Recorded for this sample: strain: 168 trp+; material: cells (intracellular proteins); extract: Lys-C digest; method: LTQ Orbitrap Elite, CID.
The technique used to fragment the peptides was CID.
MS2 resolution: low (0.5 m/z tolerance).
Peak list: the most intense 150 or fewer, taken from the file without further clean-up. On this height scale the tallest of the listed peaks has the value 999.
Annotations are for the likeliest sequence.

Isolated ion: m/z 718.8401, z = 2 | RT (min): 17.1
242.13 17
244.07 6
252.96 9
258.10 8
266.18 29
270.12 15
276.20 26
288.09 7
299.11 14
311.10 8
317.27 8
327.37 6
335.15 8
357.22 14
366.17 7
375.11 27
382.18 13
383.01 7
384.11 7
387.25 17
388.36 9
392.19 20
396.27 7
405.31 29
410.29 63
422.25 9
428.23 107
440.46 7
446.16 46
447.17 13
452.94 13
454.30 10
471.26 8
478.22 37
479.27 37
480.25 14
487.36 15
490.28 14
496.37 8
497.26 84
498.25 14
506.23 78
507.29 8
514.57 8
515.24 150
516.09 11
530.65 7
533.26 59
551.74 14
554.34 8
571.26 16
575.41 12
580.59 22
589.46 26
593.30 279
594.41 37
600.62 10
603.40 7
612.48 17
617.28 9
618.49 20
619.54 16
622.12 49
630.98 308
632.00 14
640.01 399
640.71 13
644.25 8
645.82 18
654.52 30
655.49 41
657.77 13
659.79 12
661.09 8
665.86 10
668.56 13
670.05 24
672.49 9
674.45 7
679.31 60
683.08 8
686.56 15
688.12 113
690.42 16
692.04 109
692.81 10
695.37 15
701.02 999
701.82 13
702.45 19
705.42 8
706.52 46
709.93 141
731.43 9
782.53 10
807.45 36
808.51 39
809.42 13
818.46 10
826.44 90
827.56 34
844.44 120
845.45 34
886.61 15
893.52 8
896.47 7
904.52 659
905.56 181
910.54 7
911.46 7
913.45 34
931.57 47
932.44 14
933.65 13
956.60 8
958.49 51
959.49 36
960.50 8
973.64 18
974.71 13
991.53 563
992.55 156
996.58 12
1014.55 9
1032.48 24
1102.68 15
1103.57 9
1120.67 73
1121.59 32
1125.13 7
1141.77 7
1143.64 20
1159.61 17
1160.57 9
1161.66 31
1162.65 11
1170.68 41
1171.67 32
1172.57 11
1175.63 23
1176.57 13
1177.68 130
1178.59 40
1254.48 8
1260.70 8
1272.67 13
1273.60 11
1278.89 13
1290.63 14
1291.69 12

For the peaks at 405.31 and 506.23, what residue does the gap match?
Subtraction gives 100.92, which matches the residue mass of threonine (T) (101.05).

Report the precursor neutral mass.
Neutral mass = 2 × (m/z − 1.00728) = 1435.666 Da.

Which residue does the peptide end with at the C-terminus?
It is lysine (K).

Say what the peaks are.
276.20: y2 +EK
405.31: y3 +E
506.23: y4 +T
593.30: y5 +S
706.52: y6 +L
807.45: y7 +T
904.52: y8 +P
991.53: y9 +S
1120.67: y10 +E
1177.68: y11 +G
589.46: y11++
640.01: y12++ +T
446.16: b5
533.26: b6 +S
844.44: b9 +PTL
931.57: b10 +S
1032.48: b11 +T
1161.66: b12 +E
630.98: y12-H2O++
428.23: b5-H2O
515.24: b6-H2O
826.44: b9-H2O
913.45: b10-H2O
1143.64: b12-H2O
709.93: precursor-H2O++
447.17: b5 13C
507.29: y4 13C
516.09: b6-H2O 13C
594.41: y5 13C
827.56: b9-H2O 13C
845.45: b9 13C
905.56: y8 13C
932.44: b10 13C
992.55: y9 13C
1121.59: y10 13C
1162.65: b12 13C
1178.59: y11 13C

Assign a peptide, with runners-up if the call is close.
GTTGESPTLSTEEK
Posterior probability: 99%
Lower-ranked matches: none in contention

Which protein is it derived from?
4-hydroxy-tetrahydrodipicolinate synthase (dapA, Q04796), residues 44 to 57.

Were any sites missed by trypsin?
Count: 0.